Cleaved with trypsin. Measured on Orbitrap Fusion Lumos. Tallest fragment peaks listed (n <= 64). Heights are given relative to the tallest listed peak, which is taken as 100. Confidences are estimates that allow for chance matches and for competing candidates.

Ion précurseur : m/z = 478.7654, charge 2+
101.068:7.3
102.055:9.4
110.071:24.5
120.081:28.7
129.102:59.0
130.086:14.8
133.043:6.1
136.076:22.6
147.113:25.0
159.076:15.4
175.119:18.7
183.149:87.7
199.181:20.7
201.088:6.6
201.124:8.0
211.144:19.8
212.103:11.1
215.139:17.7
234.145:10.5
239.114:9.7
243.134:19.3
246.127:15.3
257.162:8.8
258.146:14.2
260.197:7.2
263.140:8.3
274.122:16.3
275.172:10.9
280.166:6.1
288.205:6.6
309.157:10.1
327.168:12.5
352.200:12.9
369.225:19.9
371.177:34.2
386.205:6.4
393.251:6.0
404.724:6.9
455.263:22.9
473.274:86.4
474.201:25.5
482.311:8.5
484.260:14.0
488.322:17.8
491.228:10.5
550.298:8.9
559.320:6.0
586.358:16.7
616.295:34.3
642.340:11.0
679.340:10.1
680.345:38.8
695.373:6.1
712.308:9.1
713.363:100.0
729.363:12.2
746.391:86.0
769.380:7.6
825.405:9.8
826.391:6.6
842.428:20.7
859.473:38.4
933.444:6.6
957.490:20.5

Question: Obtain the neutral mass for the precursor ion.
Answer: (m/z − 1.00728) × 2 = 955.516 Da.

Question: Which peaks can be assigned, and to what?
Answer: y1-H2O 129.102; y1-NH3 130.086; immonium C(cam) 133.043; y1 147.113; a2 183.149; b2 211.144; y2-H2O 257.162; y2-NH3 258.146; y2 275.172; PTQ-H2O internal 309.157; PTQ internal 327.168; b3 371.177; y4-H2O 455.263; y4 473.274; b4 484.260; y5 586.358; y6-NH3 729.363; y6 746.391; y7 859.473

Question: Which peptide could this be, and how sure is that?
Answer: PIC(+57.02)LPTQK (confidence 99%)

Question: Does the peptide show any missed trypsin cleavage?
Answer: No, none.

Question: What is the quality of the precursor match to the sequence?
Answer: Against the calculated m/z of 478.7653, the error is +0.2 ppm.

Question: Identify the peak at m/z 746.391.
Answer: It is y6 at m/z 746.391: the last 6 residues (CLPTQK), charge 1+.

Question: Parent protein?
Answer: Peptidase S1 domain-containing protein (g.5876, A0A1B6ER95, Cuerna arida), residues 187 to 194.